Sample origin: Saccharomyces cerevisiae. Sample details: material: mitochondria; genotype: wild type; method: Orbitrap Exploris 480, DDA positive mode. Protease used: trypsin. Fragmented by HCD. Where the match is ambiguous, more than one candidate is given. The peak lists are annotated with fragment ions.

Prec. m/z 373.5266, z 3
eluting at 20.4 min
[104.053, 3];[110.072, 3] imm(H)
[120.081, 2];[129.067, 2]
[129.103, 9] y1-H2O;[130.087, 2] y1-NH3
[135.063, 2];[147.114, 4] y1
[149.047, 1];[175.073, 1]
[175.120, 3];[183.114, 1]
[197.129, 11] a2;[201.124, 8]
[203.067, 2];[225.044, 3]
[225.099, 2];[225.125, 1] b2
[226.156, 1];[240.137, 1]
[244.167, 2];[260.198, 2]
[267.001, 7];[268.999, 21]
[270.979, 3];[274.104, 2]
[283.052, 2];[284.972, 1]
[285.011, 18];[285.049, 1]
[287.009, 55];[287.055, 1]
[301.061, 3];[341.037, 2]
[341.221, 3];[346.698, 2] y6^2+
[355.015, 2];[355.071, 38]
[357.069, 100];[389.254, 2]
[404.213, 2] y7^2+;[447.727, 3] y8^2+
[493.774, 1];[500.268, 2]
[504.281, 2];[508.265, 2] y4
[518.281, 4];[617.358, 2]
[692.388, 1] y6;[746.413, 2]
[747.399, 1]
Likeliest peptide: [-17.0265]-QLSDALHSHK (0.90)
Mods: cyclisation to pyroglutamate on the N-terminus; Molecular formula: C48H75N15O16; Calculated mass: 1117.5516 Da; Precursor mass error: +5.7 ppm; Bond coverage: 5 of 9; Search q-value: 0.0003; Protein: Glycine dehydrogenase (decarboxylating), mitochondrial (GCV2, P49095); Protein positions: 296-305; Precursor neutral mass: 1117.558 Da; Order not shown by the fragments: Q1-L2, A5-L6, H7-H9